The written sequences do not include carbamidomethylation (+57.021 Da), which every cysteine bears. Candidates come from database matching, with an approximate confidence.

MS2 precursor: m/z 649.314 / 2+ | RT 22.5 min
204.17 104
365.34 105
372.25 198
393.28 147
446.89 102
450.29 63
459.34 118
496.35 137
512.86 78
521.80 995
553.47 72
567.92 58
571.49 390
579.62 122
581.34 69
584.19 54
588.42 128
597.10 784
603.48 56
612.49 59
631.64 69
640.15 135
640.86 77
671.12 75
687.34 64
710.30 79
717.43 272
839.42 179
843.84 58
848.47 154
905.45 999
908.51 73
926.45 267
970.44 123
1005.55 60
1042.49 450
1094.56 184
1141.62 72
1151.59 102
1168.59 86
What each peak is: {"905.45": "y9", "521.80": "y10++", "1042.49": "y10", "571.49": "y11++", "717.43": "y7", "926.45": "b9", "372.25": "y4", "1094.56": "b11", "839.42": "b8", "848.47": "y8", "393.28": "b4", "640.15": "precursor-H2O++", "588.42": "y6", "459.34": "y5", "365.34": "a4", "204.17": "y2", "1151.59": "b12", "710.30": "b7", "908.51": "b9-H2O", "1141.62": "y11", "581.34": "b6", "450.29": "b5", "1005.55": "b10-H2O"}
Leading candidate: GVVHGMEESPAGK - 0.99
Modified residues: none; Matched intensity: 72%; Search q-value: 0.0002; Neutral mass: 1296.613 Da; Order not shown by the fragments: G1-V2, P10-A11

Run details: Experimental condition: run type: fraction series; organism: Candidatus Nanohaloarchaeum antarcticus with Halorubrum lacusprofundi (enrichment co-culture); material: cells (whole cell protein extract); extract: SDS-PAGE gel slice, in-gel trypsin digest; fraction: gel slice 95-175 kDa. Digestion enzyme: trypsin. Analysis was carried out on Orbitrap Fusion Lumos. The fragment scans are low resolution (about ±0.5 m/z).